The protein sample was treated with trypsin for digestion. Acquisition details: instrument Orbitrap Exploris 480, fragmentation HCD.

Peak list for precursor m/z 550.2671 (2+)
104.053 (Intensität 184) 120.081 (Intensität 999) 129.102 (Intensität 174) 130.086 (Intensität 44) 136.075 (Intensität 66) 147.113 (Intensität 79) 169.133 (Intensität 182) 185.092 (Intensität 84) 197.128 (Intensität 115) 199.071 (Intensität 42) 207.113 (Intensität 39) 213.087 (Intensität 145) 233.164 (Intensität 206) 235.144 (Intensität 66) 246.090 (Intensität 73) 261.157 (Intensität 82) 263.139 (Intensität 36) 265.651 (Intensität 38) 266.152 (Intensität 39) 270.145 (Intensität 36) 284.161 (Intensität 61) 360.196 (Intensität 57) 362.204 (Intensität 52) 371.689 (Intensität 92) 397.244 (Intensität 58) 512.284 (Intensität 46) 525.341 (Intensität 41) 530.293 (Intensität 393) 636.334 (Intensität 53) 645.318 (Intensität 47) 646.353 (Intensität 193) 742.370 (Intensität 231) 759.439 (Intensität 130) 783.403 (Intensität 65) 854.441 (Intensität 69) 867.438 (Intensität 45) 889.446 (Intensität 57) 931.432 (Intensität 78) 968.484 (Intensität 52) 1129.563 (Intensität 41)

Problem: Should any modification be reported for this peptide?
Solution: No, none to report.

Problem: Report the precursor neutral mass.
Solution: The value is 1098.520 Da, the product of (m/z − 1.00728) and 2.

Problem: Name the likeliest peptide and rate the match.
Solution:
1. MNAFENFVK (confident, 99%)

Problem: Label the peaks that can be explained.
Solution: 104.05 = imm. M, 120.08 = imm. F, 129.10 = y1-H2O, 130.09 = y1-NH3, 147.11 = y1, 246.09 = b2, 636.33 = y5, 783.40 = y6, 854.44 = y7, 968.48 = y8
Probably co-isolated: SFKPSVIFPDPATNK [z=3] - 261.16 = y2, 362.20 = y3, 530.29 = y5, 645.32 = y6, 646.35 = b6, 742.37 = y7, 759.44 = b7, 889.45 = y8